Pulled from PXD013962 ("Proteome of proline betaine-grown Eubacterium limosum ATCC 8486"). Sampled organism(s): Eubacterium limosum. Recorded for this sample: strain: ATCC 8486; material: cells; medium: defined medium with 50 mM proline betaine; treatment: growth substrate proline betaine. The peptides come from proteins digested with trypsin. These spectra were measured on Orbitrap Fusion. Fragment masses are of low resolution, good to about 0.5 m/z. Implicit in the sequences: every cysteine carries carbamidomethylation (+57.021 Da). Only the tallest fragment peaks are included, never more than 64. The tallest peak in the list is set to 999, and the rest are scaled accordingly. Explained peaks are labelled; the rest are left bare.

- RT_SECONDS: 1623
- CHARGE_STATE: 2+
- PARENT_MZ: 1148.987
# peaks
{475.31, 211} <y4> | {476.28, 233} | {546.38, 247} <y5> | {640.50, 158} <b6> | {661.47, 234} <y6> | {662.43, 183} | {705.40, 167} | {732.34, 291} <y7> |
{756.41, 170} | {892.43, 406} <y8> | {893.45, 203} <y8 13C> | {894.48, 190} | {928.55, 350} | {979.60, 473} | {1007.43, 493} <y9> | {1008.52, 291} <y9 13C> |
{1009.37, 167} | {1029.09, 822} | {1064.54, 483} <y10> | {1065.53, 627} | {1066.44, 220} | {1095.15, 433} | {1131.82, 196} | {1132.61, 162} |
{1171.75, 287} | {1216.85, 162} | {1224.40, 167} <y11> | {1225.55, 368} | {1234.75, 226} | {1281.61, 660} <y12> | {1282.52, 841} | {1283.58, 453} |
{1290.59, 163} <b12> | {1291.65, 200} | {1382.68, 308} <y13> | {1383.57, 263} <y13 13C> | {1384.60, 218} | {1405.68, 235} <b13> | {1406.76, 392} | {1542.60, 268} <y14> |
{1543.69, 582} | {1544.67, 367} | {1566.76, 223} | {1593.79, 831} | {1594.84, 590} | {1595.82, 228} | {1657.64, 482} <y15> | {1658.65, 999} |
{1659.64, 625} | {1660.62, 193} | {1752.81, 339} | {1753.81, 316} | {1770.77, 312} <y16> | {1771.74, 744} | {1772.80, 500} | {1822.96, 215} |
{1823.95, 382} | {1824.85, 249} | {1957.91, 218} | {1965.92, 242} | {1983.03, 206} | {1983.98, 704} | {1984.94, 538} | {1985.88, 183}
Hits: {"IQVSVLDCTGCGN[Deamidated]CADACPAK": "99%"}
PTMs: deamidation on N13
Formula: C90H149N27O35S4
Monoisotopic mass: 2295.9592 Da
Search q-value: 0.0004
Source protein: Pyruvate:ferredoxin oxidoreductase (nifJ, A0AAC9W427)
Measured neutral mass: 2295.959 Da
Order not fixed by the main ion series: I1-V5, C18-K21